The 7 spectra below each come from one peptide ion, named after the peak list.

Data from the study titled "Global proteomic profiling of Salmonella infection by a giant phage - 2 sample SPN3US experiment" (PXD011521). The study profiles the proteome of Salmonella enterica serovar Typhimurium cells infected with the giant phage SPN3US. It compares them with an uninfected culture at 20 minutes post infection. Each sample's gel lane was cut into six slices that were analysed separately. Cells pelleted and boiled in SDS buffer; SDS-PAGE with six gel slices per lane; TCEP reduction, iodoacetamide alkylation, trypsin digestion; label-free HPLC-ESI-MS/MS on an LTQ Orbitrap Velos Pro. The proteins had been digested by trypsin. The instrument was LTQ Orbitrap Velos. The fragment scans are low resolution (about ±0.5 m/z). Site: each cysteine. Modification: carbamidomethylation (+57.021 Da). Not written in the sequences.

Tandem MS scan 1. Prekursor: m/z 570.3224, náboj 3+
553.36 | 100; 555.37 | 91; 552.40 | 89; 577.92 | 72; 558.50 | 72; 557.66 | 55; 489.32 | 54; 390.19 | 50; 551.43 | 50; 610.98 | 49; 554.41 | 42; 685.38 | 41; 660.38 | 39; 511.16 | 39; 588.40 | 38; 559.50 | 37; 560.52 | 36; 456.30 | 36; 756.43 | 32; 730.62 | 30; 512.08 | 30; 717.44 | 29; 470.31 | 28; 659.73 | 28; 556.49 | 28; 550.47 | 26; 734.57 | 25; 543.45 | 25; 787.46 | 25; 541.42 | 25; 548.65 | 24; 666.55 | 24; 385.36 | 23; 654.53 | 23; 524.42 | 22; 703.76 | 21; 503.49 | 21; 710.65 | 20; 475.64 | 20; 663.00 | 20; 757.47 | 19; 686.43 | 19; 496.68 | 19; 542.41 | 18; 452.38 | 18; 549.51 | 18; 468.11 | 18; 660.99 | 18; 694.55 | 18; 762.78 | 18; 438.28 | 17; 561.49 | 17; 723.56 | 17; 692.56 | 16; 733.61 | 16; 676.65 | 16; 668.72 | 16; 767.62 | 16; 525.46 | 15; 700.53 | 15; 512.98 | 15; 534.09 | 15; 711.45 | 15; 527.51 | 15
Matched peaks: 390.19 (y3+), 489.32 (y4+), 555.37 (b6+), 556.49 (b6+ isotope), 577.92 (y10++), 588.40 (y5+), 610.98 (b12++), 660.38 (b13++), 663.00 (y12++), 717.44 (y6+)
Shortlist: {"LAEAGLPLNLEVVSQR": "90%"}

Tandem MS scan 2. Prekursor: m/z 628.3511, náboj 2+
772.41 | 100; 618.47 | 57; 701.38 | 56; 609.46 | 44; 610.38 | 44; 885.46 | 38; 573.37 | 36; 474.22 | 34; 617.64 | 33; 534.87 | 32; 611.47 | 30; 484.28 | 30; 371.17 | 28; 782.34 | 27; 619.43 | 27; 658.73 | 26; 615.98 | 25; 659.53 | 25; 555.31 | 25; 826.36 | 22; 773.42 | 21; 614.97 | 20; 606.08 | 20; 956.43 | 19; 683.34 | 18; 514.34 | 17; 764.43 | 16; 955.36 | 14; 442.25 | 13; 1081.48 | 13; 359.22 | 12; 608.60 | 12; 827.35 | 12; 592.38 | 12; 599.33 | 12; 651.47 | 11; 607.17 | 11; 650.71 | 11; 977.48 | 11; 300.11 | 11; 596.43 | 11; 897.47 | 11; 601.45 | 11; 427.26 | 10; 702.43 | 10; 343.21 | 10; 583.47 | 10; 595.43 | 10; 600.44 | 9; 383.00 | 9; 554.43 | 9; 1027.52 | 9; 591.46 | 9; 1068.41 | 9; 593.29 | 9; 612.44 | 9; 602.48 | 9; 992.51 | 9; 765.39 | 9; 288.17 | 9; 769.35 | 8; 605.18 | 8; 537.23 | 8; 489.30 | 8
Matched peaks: 288.17 (y2+), 300.11 (b3+), 343.21 (a4+), 359.22 (y3+), 371.17 (b4+), 474.22 (y4+), 484.28 (b5+), 514.34 (y10++), 537.23 (b6-H2O+), 555.31 (b6+), 573.37 (y5+), 683.34 (b7+), 701.38 (y6+), 702.43 (y6+ isotope), 764.43 (b8-H2O+), 772.41 (y7+), 773.42 (y7+ isotope), 782.34 (b8+), 885.46 (y8+), 897.47 (b9+), 956.43 (y9+), 1027.52 (y10+), 1081.48 (b11+)
Shortlist: {"IDAALAQVDALR": "99%"}

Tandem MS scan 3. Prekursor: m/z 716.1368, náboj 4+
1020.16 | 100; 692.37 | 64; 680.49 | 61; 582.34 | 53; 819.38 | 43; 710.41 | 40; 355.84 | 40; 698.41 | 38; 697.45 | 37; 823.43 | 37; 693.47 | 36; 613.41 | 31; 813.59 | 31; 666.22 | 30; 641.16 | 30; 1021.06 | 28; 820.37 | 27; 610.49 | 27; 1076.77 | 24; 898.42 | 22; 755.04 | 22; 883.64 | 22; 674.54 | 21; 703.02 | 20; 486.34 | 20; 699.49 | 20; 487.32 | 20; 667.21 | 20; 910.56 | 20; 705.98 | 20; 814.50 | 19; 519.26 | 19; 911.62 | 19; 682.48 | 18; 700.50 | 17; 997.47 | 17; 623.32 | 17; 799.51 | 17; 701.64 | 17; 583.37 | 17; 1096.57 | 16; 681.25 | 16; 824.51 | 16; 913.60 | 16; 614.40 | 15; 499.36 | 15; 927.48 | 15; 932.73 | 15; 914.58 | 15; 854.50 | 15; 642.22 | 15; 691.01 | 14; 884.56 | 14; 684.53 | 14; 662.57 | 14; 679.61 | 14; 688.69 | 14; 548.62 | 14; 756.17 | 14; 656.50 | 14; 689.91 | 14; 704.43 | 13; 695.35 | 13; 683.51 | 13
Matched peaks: 355.84 (y6++), 613.41 (y5+), 614.40 (y5+ isotope), 623.32 (b7-H2O+), 662.57 (y12++), 692.37 (y6-H2O+), 693.47 (y6-H2O+ isotope), 705.98 (b14++), 710.41 (y6+), 755.04 (y14++), 813.59 (b16++), 819.38 (y15++), 823.43 (y7+), 824.51 (y7+ isotope), 883.64 (y16++), 898.42 (b9+), 913.60 (b18++), 997.47 (b10+), 1020.16 (b20++), 1076.77 (b21++), 1096.57 (b11+)
Shortlist: {"SLAAQAVEQVVEQGQSLSNVLPPLQQK": "90%"}

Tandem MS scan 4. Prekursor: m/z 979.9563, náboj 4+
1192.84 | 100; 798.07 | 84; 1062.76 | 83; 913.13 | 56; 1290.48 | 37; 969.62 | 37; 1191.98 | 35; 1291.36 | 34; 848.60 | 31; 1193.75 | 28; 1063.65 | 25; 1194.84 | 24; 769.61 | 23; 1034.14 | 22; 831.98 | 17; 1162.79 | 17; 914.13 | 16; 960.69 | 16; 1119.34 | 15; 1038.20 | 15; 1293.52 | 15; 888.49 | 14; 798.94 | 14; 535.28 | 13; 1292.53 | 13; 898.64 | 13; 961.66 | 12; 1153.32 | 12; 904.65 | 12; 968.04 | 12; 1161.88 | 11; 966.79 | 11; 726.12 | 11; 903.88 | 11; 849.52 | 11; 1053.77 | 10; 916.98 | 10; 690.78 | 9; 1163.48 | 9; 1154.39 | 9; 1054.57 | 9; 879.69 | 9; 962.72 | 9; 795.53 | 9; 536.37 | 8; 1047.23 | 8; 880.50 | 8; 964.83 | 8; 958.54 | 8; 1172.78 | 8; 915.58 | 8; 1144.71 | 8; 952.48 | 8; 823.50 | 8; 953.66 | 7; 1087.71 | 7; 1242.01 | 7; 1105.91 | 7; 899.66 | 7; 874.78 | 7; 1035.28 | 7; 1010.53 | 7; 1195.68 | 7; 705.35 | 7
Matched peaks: 726.12 (y13++), 769.61 (y14++), 798.07 (y15++), 848.60 (y16++), 888.49 (b19-H2O++), 913.13 (y17++), 916.98 (b20-H2O++), 969.62 (y18++), 1034.14 (y19++), 1038.20 (b22-H2O++), 1047.23 (b22++), 1062.76 (y20++), 1119.34 (y21++), 1161.88 (b24++)
Shortlist: {"SVNSMGLGMMGGGSLDDALGELETGSADAVVVLENDLHR": "90%"}

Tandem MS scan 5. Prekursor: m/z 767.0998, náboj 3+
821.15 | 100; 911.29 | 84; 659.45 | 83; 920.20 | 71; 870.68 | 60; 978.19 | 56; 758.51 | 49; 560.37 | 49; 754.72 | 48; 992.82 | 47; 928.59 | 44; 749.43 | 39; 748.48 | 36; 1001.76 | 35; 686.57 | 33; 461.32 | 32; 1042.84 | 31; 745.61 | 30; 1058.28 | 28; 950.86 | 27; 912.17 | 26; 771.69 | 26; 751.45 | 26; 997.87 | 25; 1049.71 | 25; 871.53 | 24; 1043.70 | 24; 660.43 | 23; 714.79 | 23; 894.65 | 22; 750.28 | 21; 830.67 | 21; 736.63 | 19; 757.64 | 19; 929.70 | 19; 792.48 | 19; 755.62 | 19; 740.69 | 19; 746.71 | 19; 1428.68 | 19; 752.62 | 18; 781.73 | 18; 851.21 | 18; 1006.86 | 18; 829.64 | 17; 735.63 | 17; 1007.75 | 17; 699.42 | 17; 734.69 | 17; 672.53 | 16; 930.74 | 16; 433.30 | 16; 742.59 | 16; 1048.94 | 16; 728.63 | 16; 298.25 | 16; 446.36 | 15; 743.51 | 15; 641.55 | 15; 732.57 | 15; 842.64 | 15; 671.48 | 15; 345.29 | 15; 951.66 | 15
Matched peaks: 298.25 (b3+), 345.29 (y3+), 433.30 (a4+), 446.36 (y4+), 461.32 (b4+), 560.37 (y5+), 659.45 (y6+), 660.43 (y6+ isotope), 671.48 (b6+), 686.57 (b12++), 714.79 (b13++), 758.51 (y7+), 771.69 (b14++), 821.15 (b15++), 870.68 (b16++), 920.20 (y17++), 928.59 (y9+), 929.70 (y9+ isotope), 978.19 (b18++), 1001.76 (y18++), 1006.86 (b19++), 1058.28 (y19++), 1428.68 (b13+)
Shortlist: {"ALLYPLTEEELVGIVVNTGLR": "99%"}

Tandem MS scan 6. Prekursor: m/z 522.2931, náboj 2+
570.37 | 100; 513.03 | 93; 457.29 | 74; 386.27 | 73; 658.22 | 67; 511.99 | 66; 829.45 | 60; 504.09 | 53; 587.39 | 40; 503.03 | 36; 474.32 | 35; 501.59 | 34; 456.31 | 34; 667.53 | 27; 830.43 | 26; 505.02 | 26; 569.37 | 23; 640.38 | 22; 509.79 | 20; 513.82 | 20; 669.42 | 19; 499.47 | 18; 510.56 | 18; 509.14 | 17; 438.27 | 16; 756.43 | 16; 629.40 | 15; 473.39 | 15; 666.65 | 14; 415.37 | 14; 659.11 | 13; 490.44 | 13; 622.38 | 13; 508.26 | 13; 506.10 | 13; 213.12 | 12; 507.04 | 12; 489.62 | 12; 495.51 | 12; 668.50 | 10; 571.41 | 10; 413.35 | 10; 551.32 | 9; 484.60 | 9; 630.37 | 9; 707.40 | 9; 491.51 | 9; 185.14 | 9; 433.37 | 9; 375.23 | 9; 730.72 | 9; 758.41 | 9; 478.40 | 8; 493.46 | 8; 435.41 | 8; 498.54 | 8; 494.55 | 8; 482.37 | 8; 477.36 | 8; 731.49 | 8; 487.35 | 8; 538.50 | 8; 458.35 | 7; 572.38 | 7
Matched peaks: 375.23 (b4+), 386.27 (y4+), 435.41 (y9++), 456.31 (b5-H2O+), 457.29 (y5+), 458.35 (y5+ isotope), 474.32 (b5+), 513.03 (precursor-H2O++), 569.37 (b6-H2O+), 570.37 (y6+), 571.41 (y6+ isotope), 587.39 (b6+), 640.38 (b7-H2O+), 669.42 (y7+), 756.43 (y8+)
Shortlist: {"SSLSVLAPGGR": "99%"}

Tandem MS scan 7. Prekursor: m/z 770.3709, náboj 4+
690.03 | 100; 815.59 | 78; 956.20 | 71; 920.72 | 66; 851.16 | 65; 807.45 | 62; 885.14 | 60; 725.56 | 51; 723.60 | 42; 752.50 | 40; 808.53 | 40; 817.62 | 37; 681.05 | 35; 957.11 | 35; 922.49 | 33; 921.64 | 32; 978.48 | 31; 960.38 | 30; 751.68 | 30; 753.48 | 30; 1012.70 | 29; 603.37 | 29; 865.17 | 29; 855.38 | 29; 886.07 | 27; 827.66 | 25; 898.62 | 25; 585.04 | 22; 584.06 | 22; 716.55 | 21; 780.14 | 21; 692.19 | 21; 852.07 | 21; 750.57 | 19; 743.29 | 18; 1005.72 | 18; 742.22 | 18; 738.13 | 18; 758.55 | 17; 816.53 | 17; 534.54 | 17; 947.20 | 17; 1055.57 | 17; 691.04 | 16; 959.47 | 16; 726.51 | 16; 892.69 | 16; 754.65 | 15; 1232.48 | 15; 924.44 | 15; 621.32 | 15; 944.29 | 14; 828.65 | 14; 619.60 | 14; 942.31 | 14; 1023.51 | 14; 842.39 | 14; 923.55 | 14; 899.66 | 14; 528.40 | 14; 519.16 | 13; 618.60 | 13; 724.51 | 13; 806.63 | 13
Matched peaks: 603.37 (y5+), 621.32 (b6+), 690.03 (y12++), 725.56 (y13++), 750.57 (y6+), 780.14 (b14++), 807.45 (y7+), 808.53 (y7+ isotope), 815.59 (b15++), 817.62 (y15++), 851.16 (b16++), 855.38 (b8+), 922.49 (y8+), 923.55 (y8+ isotope), 924.44 (b9-H2O+), 942.31 (b9+), 956.20 (y17++), 1012.70 (y18++), 1023.51 (y9+), 1055.57 (b10+)
Shortlist: {"AIYDSAYASLINYLAAPEETDGFDDLIK": "99%"}